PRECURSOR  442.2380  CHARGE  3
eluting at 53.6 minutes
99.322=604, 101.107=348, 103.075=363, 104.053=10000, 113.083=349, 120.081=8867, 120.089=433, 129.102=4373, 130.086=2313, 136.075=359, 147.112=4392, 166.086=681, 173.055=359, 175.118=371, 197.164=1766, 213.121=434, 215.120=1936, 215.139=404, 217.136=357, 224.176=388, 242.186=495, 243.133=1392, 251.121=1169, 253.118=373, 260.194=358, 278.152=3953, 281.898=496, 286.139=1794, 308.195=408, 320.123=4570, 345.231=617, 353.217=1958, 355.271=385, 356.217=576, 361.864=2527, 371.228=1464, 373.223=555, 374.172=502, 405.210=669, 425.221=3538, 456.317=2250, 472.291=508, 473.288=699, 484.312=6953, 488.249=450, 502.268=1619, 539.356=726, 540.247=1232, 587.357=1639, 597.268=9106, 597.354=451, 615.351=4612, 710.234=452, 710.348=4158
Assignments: y1 +K 147.112 | y2 +M 278.152 | y3 +F 425.221 | y4 +D 540.247 | y5 +G 597.268 | y6 +L 710.348 | b2 +KL 242.186 | b3 +E 371.228 | b4 +I 484.312 | b5 +M 615.351 | y1-H2O 129.102 | y1-NH3 130.086 | b2-H2O 224.176 | b2-NH3++ 113.083 | b3-H2O 353.217 | a1 101.107 | a4 456.317 | a5 587.357 | GD internal 173.055 | LE-CO internal 215.139 | LE internal 243.133 | LGD internal 286.139 | GDF internal 320.123 | LEI internal 356.217 | EIM internal 374.172 | immonium M 104.053 | immonium F 120.081
Best hit: KLEIMLGDFMK
How sure: high, 99%
Modified residues: none; Calculated monoisotopic mass: 1323.6931 Da; Explained intensity: 81%; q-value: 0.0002; Protein: Dimethyladenosine transferase (DIM1, P41819); Protein's organism: Saccharomyces cerevisiae; Observed mass: 1323.692 Da

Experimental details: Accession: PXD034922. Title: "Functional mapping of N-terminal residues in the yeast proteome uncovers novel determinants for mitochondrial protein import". Sample from Saccharomyces cerevisiae. Experimental condition: strain: BY4741; material: cells; genotype: ARD1-protein A tagged; treatment: bait Ard1p (NatA); extract: IgG affinity purification of translating ribosomes (sel-TRAP). Peptides were generated by digestion with trypsin. Recorded with HCD fragmentation (instrument: Q Exactive).